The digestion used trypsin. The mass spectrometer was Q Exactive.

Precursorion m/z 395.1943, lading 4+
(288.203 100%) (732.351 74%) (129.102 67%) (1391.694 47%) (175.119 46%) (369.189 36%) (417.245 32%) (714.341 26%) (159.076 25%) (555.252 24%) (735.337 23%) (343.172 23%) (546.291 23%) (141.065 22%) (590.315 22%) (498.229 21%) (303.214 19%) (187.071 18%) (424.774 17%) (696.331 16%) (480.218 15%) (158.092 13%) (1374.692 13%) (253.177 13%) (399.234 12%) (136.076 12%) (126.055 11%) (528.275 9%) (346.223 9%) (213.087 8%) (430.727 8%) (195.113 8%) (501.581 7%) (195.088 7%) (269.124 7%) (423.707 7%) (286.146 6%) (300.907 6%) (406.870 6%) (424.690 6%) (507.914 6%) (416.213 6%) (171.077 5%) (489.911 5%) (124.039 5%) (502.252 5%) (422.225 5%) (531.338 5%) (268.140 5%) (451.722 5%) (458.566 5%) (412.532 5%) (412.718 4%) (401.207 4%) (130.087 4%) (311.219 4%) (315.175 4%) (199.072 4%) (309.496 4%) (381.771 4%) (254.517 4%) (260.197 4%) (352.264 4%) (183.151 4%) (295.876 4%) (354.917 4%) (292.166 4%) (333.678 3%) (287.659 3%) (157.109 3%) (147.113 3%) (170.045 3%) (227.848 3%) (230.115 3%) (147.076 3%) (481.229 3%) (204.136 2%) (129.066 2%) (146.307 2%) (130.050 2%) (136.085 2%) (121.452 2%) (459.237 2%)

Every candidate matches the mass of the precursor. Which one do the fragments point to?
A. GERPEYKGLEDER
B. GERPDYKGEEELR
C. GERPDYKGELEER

GERPDYKGEEELR, option B. Matching b and y ions: 5 for A, 12 for B and 10 for C.

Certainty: secure, 99%
Ions assigned: 136.076 -> Imm-Y; 157.109 -> y1-H2O; 158.092 -> y1-NH3; 159.076 -> a2; 175.119 -> y1; 187.071 -> b2; 213.087 -> int(PD); 269.124 -> b5-H2O^2; 288.203 -> y2; 292.166 -> int(YK); 315.175 -> a3; 343.172 -> b3; 369.189 -> int(RPD); 399.234 -> y3-H2O; 412.532 -> y10^3; 417.245 -> y3; 423.707 -> b7^2; 430.727 -> y7^2; 498.229 -> int(ERPD); 528.275 -> y4-H2O; 546.291 -> y4; 555.252 -> b5; 714.341 -> y6-H2O; 732.351 -> y6; 1391.694 -> y11